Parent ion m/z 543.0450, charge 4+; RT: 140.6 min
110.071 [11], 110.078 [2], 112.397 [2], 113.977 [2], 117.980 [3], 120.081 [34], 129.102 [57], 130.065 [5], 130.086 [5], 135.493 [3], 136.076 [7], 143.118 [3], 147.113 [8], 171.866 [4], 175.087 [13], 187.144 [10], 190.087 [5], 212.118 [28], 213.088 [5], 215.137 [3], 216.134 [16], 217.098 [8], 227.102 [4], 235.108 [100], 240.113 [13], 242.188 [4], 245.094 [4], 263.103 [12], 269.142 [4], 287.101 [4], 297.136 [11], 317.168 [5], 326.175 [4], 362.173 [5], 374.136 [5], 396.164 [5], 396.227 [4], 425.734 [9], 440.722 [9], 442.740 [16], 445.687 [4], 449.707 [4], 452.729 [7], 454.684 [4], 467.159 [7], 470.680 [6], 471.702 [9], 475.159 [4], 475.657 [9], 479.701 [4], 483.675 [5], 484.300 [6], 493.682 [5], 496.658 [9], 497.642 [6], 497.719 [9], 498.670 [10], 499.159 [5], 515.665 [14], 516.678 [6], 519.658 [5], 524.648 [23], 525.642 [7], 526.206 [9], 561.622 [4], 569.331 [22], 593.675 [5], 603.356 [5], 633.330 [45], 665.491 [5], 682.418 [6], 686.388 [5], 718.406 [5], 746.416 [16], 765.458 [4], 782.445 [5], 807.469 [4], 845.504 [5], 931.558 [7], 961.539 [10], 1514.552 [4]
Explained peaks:
| m/z | ion |
|---|---|
| 147.113 | y1 +K |
| 633.330 | y5 |
| 317.168 | y5++ |
| 746.416 | y6 +L |
| 961.539 | y8 +SK |
| 718.406 | y12++ |
| 782.445 | y13++ +K |
| 263.103 | b2 +DF |
| 129.102 | y1-H2O |
| 130.086 | y1-NH3 |
| 242.188 | y2-H2O |
| 569.331 | y5-CH4SO |
| 682.418 | y6-CH4SO |
| 245.094 | b2-H2O |
| 374.136 | b3-H2O |
| 235.108 | a2 |
| 362.173 | VDF internal |
| 120.081 | Imm-F |
Shortlist:
  DFETLKVDFLSKLPEM(ox)LK, 0.40

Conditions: This one is from Homo sapiens. Recorded for this sample: strain: HEK293T; material: cells; genotype: HA-AKT1 overexpression; time: 48 h post transfection; extract: HA immunoprecipitation, AKT1 gel band. The protease used was trypsin. How were the spectra acquired? On Orbitrap Fusion Lumos, using HCD.